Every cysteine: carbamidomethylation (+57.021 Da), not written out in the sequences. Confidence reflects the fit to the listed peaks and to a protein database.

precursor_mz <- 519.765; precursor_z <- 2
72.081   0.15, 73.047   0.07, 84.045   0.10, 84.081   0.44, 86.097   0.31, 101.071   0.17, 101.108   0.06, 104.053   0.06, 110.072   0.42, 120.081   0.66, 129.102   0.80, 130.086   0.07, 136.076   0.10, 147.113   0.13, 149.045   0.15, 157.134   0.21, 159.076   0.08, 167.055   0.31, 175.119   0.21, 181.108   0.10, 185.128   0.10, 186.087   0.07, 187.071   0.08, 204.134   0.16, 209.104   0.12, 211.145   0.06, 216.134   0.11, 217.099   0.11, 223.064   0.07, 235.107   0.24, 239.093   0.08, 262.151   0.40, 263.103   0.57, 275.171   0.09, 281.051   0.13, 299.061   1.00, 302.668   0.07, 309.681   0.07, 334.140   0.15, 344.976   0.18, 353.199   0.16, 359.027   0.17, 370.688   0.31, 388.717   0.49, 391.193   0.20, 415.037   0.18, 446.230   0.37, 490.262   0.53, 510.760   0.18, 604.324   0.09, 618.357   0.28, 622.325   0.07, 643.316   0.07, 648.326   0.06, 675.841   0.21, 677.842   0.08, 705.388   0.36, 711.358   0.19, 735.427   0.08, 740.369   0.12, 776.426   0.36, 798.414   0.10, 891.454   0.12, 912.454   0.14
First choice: FDASKVESR - 99%
Molecular formula: C44H71N13O16; Share of listed intensity explained: 48%; Backbone bonds with an ion: 8 of 8; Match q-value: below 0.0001; Protein: MD-2-related lipid-recognition domain-containing protein (A0A7M7TA07); Organism: Nasonia vitripennis; Residues whose order the peaks leave open: none
Peak assignments:
Imm-V: 72.081
Imm-E-H2O: 84.045
Imm-K-NH3: 84.081
Imm-K: 101.108
Imm-F: 120.081
int(AS): 159.076
y1: 175.119
int(DA): 187.071
int(SK): 216.134
a2: 235.107
y2: 262.151
b2: 263.103
y5^2: 309.681
b3: 334.140
y6^2: 353.199
y7^2: 388.717
y3: 391.193
y8^2: 446.230
y4: 490.262
precursor-H2O^2: 510.760
y5: 618.357
y6: 705.388
y7: 776.426
y8: 891.454

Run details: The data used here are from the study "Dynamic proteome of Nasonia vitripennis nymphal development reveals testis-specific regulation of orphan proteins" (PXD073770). The sample was taken from Nasonia vitripennis. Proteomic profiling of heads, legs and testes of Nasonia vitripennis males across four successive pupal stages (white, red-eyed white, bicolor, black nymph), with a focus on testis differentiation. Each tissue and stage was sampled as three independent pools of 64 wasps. The protease used was trypsin. Spectra from Q Exactive HF.